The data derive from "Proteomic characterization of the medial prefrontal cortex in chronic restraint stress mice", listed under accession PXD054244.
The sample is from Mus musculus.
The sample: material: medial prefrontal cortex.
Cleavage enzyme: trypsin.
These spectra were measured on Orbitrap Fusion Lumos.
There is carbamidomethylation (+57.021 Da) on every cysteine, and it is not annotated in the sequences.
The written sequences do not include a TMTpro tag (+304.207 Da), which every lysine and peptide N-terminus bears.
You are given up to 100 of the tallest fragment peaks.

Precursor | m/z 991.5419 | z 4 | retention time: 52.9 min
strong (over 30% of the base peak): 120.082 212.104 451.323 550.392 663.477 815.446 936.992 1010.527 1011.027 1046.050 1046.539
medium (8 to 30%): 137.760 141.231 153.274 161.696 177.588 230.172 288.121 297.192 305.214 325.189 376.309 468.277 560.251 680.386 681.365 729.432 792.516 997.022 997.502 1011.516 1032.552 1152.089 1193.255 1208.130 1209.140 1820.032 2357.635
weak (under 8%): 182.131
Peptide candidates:
1) YGKDATNVGDEGGFAPNILENSEALELVK (confidence 0.90)
Modified residues: only the fixed ones
Elemental formula: C157[13C]21H283N37[15N]6O57
Error: +7.3 ppm
Intensity explained: 65%
Bond coverage: 11 of 28
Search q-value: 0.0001
From protein: Gamma-enolase (Eno2, P17183)
Organism: Mus musculus
Order not fixed by the main ion series: G2-V8, G9-D10, E11-G13, P16-I18, L19-L25
Marked peaks: imm F 120.082, int PN 212.104, int DAT 288.121, whole tag 305.214, int PNI 325.189, y_1 451.323, b_1 468.277, y_2 550.392, y_3 663.477, int PNILEN 681.365, b_8 2+ 729.432, y_4 792.516, b_10 2+ 815.446, b_13 2+ 936.992, b_14 2+ 1010.527, b_14 2+ M+1 1011.027, b_15 2+ 1046.050, b_18 2+ 1208.130